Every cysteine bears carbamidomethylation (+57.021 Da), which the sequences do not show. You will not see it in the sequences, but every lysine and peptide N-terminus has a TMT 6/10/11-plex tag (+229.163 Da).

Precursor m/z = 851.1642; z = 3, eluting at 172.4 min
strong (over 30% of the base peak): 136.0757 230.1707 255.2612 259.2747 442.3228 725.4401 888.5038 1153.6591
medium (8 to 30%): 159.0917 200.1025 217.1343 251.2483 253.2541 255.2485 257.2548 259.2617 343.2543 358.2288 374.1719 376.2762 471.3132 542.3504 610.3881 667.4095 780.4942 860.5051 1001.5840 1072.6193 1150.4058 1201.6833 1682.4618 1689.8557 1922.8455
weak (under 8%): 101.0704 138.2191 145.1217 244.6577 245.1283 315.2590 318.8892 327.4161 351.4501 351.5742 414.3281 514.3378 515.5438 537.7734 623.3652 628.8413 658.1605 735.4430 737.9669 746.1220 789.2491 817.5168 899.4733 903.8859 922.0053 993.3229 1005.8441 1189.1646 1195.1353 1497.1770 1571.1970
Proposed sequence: LVPEGYIAQVVPFELGPHK (prob. 99%)
Mods: only the fixed ones; Molecular formula: C116[13C]8H193N25[15N]2O30; Calculated mass: 2550.4616 Da; Error: +3.6 ppm; Explained intensity: 53%; Protein match: Calponin-homology (CH) domain-containing protein (MGAL_10B092334B, A0A8B6CEG0); Measured neutral mass: 2550.471 Da; Order taken from the database: P3-G5, Q9-V11, P12-E14, P17-H18
Peak assignments:
376.2762,y1
610.3881,y3
667.4095,y4
780.4942,y5
1153.6591,y8
343.2543,b1
442.3228,b2
725.4401,b5
888.5038,b6
1001.5840,b7
1072.6193,b8
315.2590,a1
414.3281,a2
860.5051,a6
200.1025,int AQ
217.1343,int PF-CO
245.1283,int PF
374.1719,int PFE
101.0704,imm Q
136.0757,imm Y
230.1707,intact tag

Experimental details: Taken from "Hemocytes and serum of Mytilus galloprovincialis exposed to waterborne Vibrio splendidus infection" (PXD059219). The sample analysed here came from Mytilus galloprovincialis. Sample conditions: run type: fraction series; material: hemocytes; tmt mix: 5 control and 5 Vibrio splendidus infected pools; fraction: high pH fraction 6. The peptides result from digestion with trypsin. For these measurements the instrument was LTQ Orbitrap Elite.